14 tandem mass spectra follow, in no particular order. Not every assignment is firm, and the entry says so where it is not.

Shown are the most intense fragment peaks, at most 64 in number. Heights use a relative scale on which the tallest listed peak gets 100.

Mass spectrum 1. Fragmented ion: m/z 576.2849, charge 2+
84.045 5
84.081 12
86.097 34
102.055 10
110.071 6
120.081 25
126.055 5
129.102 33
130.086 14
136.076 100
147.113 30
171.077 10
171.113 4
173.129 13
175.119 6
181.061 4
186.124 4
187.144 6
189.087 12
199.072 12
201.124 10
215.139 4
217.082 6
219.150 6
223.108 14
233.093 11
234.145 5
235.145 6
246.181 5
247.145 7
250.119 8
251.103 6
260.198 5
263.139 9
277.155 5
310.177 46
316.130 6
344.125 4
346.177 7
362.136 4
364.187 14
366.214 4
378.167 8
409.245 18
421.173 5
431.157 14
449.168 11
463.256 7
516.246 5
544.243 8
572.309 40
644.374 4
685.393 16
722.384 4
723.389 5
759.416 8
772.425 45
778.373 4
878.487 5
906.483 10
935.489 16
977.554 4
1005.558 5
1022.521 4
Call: TN[Deamidated]YN[Deamidated]HIFIK
ID confidence: 0.90
Theoretical neutral mass: 1150.5659 Da
Order taken from the database: T1-N2, Y3-F7
Explained peaks: 84.081 is imm K-NH3, 86.097 is imm L/I, 110.071 is imm H, 120.081 is imm F, 129.102 is y1-H2O, 130.086 is y1-NH3, 136.076 is imm Y, 147.113 is y1, 189.087 is a2, 199.072 is b2-H2O, 217.082 is b2, 260.198 is y2, 362.136 is b3-H2O, 935.489 is y7

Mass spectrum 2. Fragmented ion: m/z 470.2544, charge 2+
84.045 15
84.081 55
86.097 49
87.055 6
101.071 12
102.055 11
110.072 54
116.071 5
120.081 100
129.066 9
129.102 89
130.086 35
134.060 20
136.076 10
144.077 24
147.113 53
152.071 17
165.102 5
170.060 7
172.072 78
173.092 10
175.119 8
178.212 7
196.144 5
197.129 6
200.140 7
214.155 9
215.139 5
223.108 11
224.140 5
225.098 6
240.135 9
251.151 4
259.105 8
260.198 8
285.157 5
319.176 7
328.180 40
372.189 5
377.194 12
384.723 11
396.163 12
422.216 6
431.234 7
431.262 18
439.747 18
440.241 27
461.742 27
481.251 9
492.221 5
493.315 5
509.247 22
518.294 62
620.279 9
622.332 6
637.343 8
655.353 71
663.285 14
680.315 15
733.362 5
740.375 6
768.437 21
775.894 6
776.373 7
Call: [Acetyl]-Q[Deamidated]IHSGNIK
ID confidence: 0.80
Competing matches: [Acetyl]-QIHSGNIK at M+1 (prob. 0.10)
Either deamidation, or the instrument picked a heavier isotope.
Explained peaks (top candidate): 84.081 is imm K-NH3, 86.097 is imm L/I, 87.055 is imm N, 110.072 is imm H, 129.102 is y1-H2O, 130.086 is y1-NH3, 144.077 is int(GN-CO), 147.113 is y1, 172.072 is int(GN), 225.098 is int(HS), 251.151 is int(IH), 259.105 is int(SGN), 260.198 is y2, 285.157 is int(GNI), 319.176 is y6-H2O^2, 328.180 is y6^2, 372.189 is int(SGNI), 384.723 is y7^2, 396.163 is int(HSGN), 431.262 is y4, 518.294 is y5, 637.343 is y6-H2O, 655.353 is y6, 768.437 is y7

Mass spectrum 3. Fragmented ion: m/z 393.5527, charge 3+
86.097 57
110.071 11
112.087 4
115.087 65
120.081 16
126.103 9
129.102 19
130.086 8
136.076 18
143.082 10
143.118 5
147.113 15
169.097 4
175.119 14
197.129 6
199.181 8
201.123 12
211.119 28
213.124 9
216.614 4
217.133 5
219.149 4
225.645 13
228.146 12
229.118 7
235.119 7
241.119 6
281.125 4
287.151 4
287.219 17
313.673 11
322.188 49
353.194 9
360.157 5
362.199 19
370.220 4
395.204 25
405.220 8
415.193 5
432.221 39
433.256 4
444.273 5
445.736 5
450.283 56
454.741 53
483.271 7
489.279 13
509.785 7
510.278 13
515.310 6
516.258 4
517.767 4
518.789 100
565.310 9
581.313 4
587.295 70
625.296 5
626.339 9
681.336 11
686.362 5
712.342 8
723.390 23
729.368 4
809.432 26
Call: [Acetyl]-VARPFDFRK at M+1
ID confidence: 0.90
Theoretical neutral mass: 1176.6404 Da
Order taken from the database: P4-F5, F7-R8
Explained peaks: 112.087 is imm R-NH3, 120.081 is imm F, 129.102 is y1-H2O, 130.086 is y1-NH3, 147.113 is y1, 213.124 is b2, 217.133 is y3-NH3^2, 225.645 is y3^2, 360.157 is int(PFD), 405.220 is y6^2, 433.256 is y3-NH3, 450.283 is y3, 483.271 is y7^2, 509.785 is y8-H2O^2, 510.278 is y8-NH3^2, 516.258 is int(RPFD), 518.789 is y8^2, 565.310 is y4, 809.432 is y6

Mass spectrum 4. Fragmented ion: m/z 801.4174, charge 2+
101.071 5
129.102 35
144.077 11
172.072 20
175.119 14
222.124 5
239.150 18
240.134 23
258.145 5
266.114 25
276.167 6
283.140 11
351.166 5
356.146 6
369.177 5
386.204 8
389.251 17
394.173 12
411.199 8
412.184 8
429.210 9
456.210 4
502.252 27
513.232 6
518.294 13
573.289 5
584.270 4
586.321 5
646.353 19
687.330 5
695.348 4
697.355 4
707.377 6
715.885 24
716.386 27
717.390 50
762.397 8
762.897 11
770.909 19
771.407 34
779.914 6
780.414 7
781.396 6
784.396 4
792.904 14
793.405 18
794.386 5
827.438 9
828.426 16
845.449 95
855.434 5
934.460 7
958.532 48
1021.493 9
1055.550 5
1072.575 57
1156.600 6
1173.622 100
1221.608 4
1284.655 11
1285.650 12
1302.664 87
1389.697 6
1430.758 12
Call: [Acetyl]-Q[Deamidated]KETNIQAQELTR
ID confidence: 0.75
Competing matches: [Acetyl]-QKETNIQAQELTR at M+1 (prob. 0.10)
Either deamidation, or the instrument picked a heavier isotope.
Explained peaks (top candidate): 101.071 is imm Q, 175.119 is y1, 240.134 is int(KE-H2O), 258.145 is int(KE), 276.167 is y2, 389.251 is y3, 518.294 is y4, 646.353 is y5, 707.377 is y12-NH3^2, 715.885 is y12^2, 716.386 is y12^2+i, 717.390 is y6, 792.904 is p-NH3^2, 793.405 is p-NH3^2+i, 827.438 is y7-H2O, 828.426 is y7-NH3, 845.449 is y7, 958.532 is y8, 1055.550 is y9-NH3, 1072.575 is y9, 1156.600 is y10-NH3, 1173.622 is y10, 1284.655 is y11-H2O, 1285.650 is y11-NH3, 1302.664 is y11, 1430.758 is y12

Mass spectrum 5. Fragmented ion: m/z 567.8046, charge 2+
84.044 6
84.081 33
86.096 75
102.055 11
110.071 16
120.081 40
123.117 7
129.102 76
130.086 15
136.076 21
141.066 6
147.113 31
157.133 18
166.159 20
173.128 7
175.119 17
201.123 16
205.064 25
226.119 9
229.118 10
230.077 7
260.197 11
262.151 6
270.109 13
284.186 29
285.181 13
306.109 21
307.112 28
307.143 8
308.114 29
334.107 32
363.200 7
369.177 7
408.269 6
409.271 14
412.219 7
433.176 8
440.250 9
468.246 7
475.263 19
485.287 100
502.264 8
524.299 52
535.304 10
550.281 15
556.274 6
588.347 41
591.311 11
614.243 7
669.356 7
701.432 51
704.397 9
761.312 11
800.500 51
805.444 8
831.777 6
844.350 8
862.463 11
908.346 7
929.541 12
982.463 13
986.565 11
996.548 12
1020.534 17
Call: M[Oxidation]GEVLLNVSR at M+1
ID confidence: 0.99
Theoretical neutral mass: 1132.5910 Da
Order taken from the database: N7-V8
Explained peaks: 84.044 is imm E-H2O, 86.096 is imm L/I, 102.055 is imm E, 141.066 is b2-CH4SO, 175.119 is y1, 205.064 is b2, 262.151 is y2, 270.109 is b3-CH4SO, 306.109 is a3, 334.107 is b3, 369.177 is b4-CH4SO, 433.176 is b4, 475.263 is y4, 535.304 is p-CH4SO^2, 588.347 is y5, 701.432 is y6, 800.500 is y7, 929.541 is y8, 986.565 is y9

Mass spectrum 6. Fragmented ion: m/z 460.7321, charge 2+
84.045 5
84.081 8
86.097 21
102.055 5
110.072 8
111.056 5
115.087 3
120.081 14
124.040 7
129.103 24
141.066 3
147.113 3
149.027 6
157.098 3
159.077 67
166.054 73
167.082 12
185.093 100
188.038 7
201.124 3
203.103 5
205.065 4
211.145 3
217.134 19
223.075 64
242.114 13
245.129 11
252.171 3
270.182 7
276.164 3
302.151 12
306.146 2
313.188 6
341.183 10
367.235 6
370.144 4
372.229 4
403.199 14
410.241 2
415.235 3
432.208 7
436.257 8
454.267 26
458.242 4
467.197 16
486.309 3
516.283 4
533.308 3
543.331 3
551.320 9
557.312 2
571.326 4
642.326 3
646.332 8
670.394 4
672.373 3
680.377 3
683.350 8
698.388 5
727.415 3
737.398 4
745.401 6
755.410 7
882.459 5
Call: unassigned

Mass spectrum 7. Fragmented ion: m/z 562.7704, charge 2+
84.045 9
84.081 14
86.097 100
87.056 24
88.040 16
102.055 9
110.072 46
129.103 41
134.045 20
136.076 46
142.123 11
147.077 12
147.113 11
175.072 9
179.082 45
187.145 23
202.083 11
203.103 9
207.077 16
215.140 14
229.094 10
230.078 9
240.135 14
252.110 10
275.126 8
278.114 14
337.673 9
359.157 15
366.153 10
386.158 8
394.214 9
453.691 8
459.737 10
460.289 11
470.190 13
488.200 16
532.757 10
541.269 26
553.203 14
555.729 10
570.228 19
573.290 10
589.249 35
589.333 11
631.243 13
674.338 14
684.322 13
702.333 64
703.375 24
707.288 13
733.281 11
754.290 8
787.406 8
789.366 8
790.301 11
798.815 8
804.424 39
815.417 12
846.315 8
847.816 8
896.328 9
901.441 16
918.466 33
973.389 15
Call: [Acetyl]-YNTNEANKK at M+1
ID confidence: 0.90
Theoretical neutral mass: 1122.5306 Da
Order taken from the database: A6-K8
Explained peaks: 84.045 is imm E-H2O, 84.081 is imm K-NH3, 87.056 is imm N, 102.055 is imm E, 129.103 is y1-H2O, 136.076 is imm Y, 147.113 is y1, 459.737 is y8^2, 460.289 is y4, 589.333 is y5, 703.375 is y6, 804.424 is y7, 901.441 is y8-NH3, 918.466 is y8

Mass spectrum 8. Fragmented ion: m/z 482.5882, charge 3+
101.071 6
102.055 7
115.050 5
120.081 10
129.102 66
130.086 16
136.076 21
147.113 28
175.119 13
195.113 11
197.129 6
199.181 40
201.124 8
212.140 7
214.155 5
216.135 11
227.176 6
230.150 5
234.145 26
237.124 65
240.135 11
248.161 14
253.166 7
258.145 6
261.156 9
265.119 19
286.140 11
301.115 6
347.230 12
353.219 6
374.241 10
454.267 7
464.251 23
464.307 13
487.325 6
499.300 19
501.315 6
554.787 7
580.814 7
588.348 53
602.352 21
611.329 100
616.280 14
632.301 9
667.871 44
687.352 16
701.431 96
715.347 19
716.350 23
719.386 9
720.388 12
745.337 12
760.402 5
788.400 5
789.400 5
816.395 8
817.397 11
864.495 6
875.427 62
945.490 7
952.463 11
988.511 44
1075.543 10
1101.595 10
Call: not identified

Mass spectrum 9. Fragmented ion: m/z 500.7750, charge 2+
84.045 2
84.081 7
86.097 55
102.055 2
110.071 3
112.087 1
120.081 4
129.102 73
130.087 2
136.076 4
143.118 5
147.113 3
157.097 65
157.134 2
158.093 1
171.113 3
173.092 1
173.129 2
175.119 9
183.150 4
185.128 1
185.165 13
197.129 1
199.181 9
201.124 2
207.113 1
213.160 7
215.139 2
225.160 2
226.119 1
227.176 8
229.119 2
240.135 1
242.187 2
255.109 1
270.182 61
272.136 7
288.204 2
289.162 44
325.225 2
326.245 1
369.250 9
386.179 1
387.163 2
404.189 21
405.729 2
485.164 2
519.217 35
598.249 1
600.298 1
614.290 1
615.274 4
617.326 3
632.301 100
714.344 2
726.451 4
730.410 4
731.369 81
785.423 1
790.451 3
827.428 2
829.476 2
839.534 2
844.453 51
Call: [Acetyl]-ILVIDDNR at M+1
ID confidence: 0.90
Theoretical neutral mass: 998.5397 Da
Order taken from the database: none
Explained peaks: 86.097 is imm L/I, 112.087 is imm R-NH3, 158.093 is y1-NH3, 175.119 is y1, 185.165 is int(LV-CO), 201.124 is int(ID-CO), 213.160 is int(LV), 229.119 is int(ID), 272.136 is y2-NH3, 289.162 is y2, 326.245 is int(LVI), 386.179 is y3-H2O, 387.163 is y3-NH3, 404.189 is y3, 519.217 is y4, 614.290 is y5-H2O, 615.274 is y5-NH3, 632.301 is y5, 714.344 is y6-NH3, 731.369 is y6, 827.428 is y7-NH3, 844.453 is y7

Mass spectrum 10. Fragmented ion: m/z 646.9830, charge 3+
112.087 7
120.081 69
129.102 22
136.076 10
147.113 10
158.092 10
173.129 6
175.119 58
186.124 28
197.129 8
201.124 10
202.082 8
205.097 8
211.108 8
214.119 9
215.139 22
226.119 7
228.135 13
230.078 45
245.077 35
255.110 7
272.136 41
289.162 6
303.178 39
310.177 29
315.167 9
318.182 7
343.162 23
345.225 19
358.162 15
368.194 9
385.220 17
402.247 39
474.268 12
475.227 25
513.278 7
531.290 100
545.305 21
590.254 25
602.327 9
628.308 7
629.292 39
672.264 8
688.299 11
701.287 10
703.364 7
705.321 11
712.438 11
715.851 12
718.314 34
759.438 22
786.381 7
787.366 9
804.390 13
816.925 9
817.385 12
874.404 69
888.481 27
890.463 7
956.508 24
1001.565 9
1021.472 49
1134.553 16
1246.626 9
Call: DNLFW[Oxidation]SDGVEITAEGIR at M+1
ID confidence: 0.99
Theoretical neutral mass: 1936.9167 Da
Order taken from the database: D1-N2, F4-W5, S6-V9, I11-T12, G15-I16
Explained peaks: 112.087 is imm R-NH3, 120.081 is imm F, 158.092 is y1-NH3, 175.119 is y1, 202.082 is a2, 230.078 is b2, 315.167 is a3, 343.162 is b3, 345.225 is y3, 474.268 is y4, 545.305 is y5, 715.851 is y13-H2O^2, 759.438 is y7, 888.481 is y8, 1246.626 is y12

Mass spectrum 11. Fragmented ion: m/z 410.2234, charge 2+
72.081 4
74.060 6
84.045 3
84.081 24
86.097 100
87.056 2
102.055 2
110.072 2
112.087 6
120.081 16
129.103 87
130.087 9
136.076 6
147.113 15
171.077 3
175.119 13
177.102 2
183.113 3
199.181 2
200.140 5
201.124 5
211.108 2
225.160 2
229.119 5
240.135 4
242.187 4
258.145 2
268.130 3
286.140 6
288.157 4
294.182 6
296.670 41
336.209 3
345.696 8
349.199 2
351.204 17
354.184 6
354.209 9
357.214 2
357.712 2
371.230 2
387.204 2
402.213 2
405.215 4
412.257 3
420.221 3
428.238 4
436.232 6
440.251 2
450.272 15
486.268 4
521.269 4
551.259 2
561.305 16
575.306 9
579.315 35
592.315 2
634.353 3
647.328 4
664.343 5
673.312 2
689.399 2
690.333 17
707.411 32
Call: [Glu->pyro-Glu]-EKDLGFK at M+1
ID confidence: 0.90
Theoretical neutral mass: 817.4334 Da
Order taken from the database: D3-L4
Explained peaks: 84.045 is a1, 84.081 is imm K-NH3, 86.097 is imm L/I, 102.055 is imm E, 120.081 is imm F, 129.103 is y1-H2O, 130.087 is y1-NH3, 147.113 is y1, 201.124 is int(DL-CO), 229.119 is int(DL), 240.135 is b2, 286.140 is int(DLG), 294.182 is y2, 345.696 is y6-NH3^2, 351.204 is y3, 354.209 is y6^2, 357.214 is int(KDL), 561.305 is y5-H2O, 579.315 is y5, 689.399 is y6-H2O, 707.411 is y6

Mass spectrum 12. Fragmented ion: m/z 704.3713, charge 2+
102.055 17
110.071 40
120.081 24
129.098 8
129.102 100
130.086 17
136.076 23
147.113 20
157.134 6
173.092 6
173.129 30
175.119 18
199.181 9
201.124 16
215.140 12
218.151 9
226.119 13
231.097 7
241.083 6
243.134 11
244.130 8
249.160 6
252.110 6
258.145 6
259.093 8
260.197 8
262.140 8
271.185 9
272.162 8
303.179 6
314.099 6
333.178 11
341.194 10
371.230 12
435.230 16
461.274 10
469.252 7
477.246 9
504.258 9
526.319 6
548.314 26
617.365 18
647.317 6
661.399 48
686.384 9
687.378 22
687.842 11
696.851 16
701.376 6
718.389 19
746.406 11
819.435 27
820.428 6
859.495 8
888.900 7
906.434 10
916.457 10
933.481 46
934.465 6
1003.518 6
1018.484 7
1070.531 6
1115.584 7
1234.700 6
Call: unassigned

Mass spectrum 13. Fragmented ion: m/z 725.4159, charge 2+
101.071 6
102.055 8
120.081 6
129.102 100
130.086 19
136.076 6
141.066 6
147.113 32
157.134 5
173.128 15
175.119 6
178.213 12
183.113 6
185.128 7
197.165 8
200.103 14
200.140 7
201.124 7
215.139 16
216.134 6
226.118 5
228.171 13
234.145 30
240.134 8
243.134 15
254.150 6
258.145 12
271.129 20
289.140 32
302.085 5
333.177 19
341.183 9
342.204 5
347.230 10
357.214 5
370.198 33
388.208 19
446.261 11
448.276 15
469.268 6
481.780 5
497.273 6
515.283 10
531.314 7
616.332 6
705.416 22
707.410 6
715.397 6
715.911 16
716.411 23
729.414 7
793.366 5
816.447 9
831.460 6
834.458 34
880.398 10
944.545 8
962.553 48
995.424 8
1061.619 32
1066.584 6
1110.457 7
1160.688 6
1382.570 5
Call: no confident match

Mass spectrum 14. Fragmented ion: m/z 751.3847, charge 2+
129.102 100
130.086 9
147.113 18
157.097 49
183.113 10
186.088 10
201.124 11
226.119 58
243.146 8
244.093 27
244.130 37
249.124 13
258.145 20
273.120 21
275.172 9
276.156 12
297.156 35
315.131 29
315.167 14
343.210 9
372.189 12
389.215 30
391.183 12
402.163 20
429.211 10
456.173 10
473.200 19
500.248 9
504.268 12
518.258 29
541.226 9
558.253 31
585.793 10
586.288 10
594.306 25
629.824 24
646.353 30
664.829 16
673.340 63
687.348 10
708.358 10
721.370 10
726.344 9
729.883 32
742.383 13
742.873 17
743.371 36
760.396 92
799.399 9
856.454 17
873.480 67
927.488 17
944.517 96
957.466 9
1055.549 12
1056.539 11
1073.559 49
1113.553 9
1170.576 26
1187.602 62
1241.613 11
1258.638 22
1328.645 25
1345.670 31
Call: [Acetyl]-ISANEAINKENQK at M+1
ID confidence: 0.99
Theoretical neutral mass: 1499.7580 Da
Order taken from the database: none
Explained peaks: 129.102 is y1-H2O, 130.086 is y1-NH3, 147.113 is y1, 186.088 is int(AN), 243.146 is int(NK), 244.093 is int(NE), 258.145 is y2-NH3, 273.120 is int(SAN), 275.172 is y2, 315.131 is int(ANE), 372.189 is y3-NH3, 389.215 is y3, 402.163 is int(SANE), 500.248 is y4-H2O, 518.258 is y4, 585.793 is y10-NH3^2, 586.288 is y10-NH3^2+i, 594.306 is y10^2, 629.824 is y11^2, 646.353 is y5, 664.829 is y12-NH3^2, 673.340 is y12^2, 743.371 is y6-NH3, 760.396 is y6, 856.454 is y7-NH3, 873.480 is y7, 927.488 is y8-NH3, 944.517 is y8, 1055.549 is y9-H2O, 1056.539 is y9-NH3, 1073.559 is y9, 1170.576 is y10-NH3, 1187.602 is y10, 1241.613 is y11-NH3, 1258.638 is y11, 1328.645 is y12-NH3, 1345.670 is y12

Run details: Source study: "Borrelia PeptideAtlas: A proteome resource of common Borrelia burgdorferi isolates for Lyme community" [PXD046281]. The origin of the sample is Borreliella burgdorferi. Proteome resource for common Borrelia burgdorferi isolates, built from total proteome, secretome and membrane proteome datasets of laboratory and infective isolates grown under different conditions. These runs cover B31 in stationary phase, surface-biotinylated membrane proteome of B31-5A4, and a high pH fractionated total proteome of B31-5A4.